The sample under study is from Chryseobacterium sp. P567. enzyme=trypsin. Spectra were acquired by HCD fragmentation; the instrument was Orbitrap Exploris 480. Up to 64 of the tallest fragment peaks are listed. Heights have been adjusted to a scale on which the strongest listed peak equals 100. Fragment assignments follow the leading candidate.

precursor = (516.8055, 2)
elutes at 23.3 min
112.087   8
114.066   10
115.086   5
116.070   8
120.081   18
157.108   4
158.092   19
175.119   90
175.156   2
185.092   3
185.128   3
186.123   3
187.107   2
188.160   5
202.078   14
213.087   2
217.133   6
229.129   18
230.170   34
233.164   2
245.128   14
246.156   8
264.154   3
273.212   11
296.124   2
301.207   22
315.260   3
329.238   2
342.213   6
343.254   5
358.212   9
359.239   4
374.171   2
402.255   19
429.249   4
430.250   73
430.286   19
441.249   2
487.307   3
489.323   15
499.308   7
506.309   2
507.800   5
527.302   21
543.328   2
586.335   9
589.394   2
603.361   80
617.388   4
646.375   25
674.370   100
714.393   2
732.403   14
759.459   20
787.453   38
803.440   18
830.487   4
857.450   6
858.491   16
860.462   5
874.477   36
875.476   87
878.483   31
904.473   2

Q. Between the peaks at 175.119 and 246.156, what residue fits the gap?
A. Between the peaks lies a gap of 71.037, matching alanine (A), for which the residue mass is 71.037.

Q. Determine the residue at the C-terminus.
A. Residue: arginine (R).

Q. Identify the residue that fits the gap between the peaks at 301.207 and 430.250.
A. The match is glutamate (E): gap 129.043, residue mass 129.043.

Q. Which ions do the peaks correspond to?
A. imm. R-NH3 = 112.087, imm. F = 120.081, y1-H2O = 157.108, y1-NH3 = 158.092, y1 = 175.119, internal IA = 185.128, internal PF-CO = 217.133, y2-NH3 = 229.129, tag ion = 230.170, internal PF = 245.128, y2 = 246.156, a1 = 273.212, b1 = 301.207, y3-NH3 = 342.213, internal PFI = 358.212, y3 = 359.239, internal EPF = 374.171, a2 = 402.255, internal PFIA = 429.249, b2 = 430.250, a3 = 499.308, y4 = 506.309, precursor-H2O²⁺ = 507.800, b3 = 527.302, y5-NH3 = 586.335, y5 = 603.361, a4 = 646.375, b4 = 674.370, y6-H2O = 714.393, y6 = 732.403, a5 = 759.459, b5 = 787.453, b6 = 858.491

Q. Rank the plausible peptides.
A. [TMT6plex]-AEPFIAR
P(correct): 0.99